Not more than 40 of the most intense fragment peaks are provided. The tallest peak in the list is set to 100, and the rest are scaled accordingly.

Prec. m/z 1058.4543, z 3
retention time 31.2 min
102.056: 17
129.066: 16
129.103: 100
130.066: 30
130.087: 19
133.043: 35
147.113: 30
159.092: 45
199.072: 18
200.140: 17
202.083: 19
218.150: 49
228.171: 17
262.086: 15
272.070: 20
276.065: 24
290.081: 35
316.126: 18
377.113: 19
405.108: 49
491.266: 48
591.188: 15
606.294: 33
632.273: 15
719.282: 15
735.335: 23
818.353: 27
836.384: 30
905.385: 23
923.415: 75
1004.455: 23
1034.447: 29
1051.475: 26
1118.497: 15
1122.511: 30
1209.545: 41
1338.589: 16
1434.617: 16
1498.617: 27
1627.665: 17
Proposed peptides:
1. VKC[+57.0215]DEWSVNSGGNIEC[+57.0215]ESAQSTEDC[+57.0215]IAK (99%)
Molecular formula: C127H201N37O52S3 | Monoisotopic mass: 3172.3383 Da | Precursor error: +0.9 ppm | Neutral mass: 3172.341 Da | Order not fixed by the main ion series: V1-K2, C3-E5, S10-I14, C25-I26
Fragment matches:
imm E: 102.056
y1-H2O: 129.103
y1-NH3: 130.087
imm C(cam): 133.043
y1: 147.113
imm W: 159.092
y2-H2O: 200.140
internal NS: 202.083
y2: 218.150
b2: 228.171
internal EC[+57.0215]-CO: 262.086
internal EC[+57.0215]-H2O: 272.070
internal C[+57.0215]D: 276.065
internal EC[+57.0215]: 290.081
internal NSGG: 316.126
internal C[+57.0215]ES: 377.113
internal C[+57.0215]DE: 405.108
y4: 491.266
internal C[+57.0215]DEW: 591.188
y5: 606.294
b5: 632.273
y6: 735.335
b6: 818.353
y7: 836.384
b7: 905.385
y8: 923.415
b8: 1004.455
y9-NH3: 1034.447
y9: 1051.475
b9: 1118.497
y10: 1122.511
y11: 1209.545
y12: 1338.589
y13: 1498.617
y14: 1627.665

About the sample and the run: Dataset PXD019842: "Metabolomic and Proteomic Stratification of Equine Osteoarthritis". This one is from Equus caballus. The sample was digested using trypsin. Instrument for these spectra: Q Exactive.